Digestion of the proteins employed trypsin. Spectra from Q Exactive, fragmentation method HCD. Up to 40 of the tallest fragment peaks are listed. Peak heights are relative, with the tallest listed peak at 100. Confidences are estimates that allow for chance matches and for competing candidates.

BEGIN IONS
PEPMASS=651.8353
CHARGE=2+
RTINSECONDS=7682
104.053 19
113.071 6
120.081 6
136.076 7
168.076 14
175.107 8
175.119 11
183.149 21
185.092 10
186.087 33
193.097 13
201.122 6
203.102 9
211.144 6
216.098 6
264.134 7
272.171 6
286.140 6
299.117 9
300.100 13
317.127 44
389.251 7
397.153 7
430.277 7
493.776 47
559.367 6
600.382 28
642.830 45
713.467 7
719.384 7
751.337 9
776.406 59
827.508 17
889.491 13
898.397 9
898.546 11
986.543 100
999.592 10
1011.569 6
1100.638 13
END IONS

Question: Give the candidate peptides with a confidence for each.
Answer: QGMPIGC[Carbamidomethyl]AVTLR, probability 99%

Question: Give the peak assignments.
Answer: y9 (986.543), y7 (776.406), y9²⁺ (493.776), parent-H2O²⁺ (642.830), b3 (317.127), b2 (186.087), int PI-CO (183.149), imm M (104.053), b2-H2O (168.076), b3-NH3 (300.100), y8 (889.491), y1 (175.119), b3-H2O (299.117), y6 (719.384), y3 (389.251), b4-NH3 (397.153), int PI (211.144), int VT (201.122)
Probable co-eluting peptide: TTTTANLGIALAR [z=2] - b2 (203.102), y4 (430.277), y6 (600.382), y7 (713.467), y8 (827.508), y9 (898.546), y10 (999.592), y11 (1100.638)